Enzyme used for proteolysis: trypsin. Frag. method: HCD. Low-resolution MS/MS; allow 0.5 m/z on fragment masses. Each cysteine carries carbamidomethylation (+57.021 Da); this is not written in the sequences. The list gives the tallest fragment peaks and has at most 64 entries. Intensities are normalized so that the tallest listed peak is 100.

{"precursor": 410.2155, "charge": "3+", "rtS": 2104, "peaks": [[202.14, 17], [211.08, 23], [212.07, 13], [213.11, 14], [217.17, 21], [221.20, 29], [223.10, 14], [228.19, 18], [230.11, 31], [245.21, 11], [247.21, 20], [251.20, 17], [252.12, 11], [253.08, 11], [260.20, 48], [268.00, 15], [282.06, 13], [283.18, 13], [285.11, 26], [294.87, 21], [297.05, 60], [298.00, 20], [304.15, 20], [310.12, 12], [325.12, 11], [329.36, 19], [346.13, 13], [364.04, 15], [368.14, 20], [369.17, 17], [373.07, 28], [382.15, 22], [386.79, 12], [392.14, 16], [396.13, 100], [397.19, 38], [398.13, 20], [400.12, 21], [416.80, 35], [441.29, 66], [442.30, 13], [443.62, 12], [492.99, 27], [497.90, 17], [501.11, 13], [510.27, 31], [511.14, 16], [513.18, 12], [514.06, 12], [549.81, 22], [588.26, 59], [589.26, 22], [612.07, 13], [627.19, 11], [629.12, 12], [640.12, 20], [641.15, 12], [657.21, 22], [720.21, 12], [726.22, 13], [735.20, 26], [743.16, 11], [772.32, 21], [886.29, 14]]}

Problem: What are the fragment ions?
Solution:
260.20,y_2
329.36,y_5++
373.07,y_3
386.79,y_6++
443.62,y_7++
501.11,y_8++
510.27,y_4
657.21,y_5
772.32,y_6
886.29,y_7

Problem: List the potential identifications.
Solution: LNDNDFHILK (firm)

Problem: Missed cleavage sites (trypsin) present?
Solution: No missed cleavages.

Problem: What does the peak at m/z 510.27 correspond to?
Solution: At m/z 510.27: y_4, corresponding to the last 4 residues (HILK), charge 1+.

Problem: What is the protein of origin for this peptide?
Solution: HTH-type transcriptional regulator GlvR (glvR, P54717), residues 14 to 23.

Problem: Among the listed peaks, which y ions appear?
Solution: y2, y3, y4, y5, y6, y7 and y8.